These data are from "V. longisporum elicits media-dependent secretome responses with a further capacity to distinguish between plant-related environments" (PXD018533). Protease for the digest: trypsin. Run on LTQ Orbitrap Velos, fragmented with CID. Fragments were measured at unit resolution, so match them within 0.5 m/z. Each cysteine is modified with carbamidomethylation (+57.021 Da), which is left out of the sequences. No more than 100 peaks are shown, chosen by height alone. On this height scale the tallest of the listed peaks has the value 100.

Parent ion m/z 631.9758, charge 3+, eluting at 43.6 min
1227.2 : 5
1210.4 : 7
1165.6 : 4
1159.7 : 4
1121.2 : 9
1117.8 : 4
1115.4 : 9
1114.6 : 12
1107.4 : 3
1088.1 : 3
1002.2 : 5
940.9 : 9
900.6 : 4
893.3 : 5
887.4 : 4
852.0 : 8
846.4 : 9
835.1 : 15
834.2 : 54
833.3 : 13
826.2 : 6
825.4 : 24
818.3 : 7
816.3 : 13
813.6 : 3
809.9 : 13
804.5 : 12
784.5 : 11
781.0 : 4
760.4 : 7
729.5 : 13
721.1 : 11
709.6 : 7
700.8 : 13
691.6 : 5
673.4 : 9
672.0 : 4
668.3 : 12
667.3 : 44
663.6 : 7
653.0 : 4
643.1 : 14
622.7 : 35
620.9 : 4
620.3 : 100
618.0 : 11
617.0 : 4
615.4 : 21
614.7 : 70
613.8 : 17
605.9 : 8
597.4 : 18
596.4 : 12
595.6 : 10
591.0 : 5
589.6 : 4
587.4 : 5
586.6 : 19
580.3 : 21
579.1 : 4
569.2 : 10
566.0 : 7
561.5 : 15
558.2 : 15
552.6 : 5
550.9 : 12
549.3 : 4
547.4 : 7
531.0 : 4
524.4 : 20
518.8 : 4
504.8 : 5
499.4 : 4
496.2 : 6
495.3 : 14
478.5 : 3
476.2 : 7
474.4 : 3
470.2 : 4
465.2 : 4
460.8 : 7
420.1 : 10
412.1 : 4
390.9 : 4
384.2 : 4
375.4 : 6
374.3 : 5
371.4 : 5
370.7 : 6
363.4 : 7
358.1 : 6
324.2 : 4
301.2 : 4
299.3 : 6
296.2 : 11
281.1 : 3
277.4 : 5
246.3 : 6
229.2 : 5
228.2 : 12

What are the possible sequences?
1. LNPGIFSAQDALSCGSTR [99%]

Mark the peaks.
b2 at 228.2, b5 at 495.3, b5 M+1 at 496.2, b11^2 at 558.2, y5 at 580.3, b12^2 at 614.7, y12-18^2 at 618.0, y6 at 667.3, y6 M+1 at 668.3, y13^2 at 700.8, b7 at 729.5, b16^2 at 809.9, y16^2 at 834.2, b11 at 1114.6, b11 M+1 at 1115.4, y11 at 1165.6

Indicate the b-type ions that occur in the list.
b2, b5, b7, b11, b12 and b16.

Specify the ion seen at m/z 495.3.
The ion observed at m/z 495.3 is b5. It represents the first 5 residues (LNPGI), charge 1+.

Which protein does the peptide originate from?
Survival protein SurE-like phosphatase/nucleotidase domain-containing protein (BN1708_011765, A0A0G4L3W7), residues 235 to 252; the same sequence is also encoded elsewhere (other genes: 2).

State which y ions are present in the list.
y5, y6, y11, y13 and y16.